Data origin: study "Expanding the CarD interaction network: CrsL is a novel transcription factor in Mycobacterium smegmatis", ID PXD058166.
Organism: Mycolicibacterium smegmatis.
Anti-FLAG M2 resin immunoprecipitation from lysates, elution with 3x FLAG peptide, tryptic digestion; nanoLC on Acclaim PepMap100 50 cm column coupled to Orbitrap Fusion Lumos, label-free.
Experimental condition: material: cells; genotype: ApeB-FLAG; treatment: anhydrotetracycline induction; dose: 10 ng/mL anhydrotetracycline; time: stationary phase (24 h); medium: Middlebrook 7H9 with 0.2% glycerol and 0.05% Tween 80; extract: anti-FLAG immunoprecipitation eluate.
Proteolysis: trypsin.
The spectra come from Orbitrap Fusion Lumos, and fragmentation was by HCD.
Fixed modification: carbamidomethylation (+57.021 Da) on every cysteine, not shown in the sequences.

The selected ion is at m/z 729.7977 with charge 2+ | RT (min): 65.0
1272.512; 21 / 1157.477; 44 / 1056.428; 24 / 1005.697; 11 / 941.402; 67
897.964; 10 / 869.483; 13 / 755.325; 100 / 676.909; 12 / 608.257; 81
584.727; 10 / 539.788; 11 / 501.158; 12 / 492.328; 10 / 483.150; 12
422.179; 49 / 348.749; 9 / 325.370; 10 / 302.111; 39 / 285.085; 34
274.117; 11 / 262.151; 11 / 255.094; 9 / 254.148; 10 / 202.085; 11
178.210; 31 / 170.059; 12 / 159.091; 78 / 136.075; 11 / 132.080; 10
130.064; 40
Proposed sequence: WDTDWFWCSR - very strong
Mods: only the fixed ones | Formula: C68H83N17O18S | Calculated mass: 1457.5823 Da | Error: -1.0 ppm | Intensity explained: 65% | Protein match: Delta(24)-sterol reductase (MSMEG_6283, A0R5R4) | Location: 272-281 | Species: Mycolicibacterium smegmatis | Measured neutral mass: 1457.581 Da | Order taken from the database: S9-R10
Peak identities: 262.15: y2 | 422.18: y3 | 608.26: y4 | 755.33: y5 | 941.40: y6 | 1056.43: y7 | 1157.48: y8 | 1272.51: y9 | 302.11: b2 | 274.12: a2 | 159.09: W immonium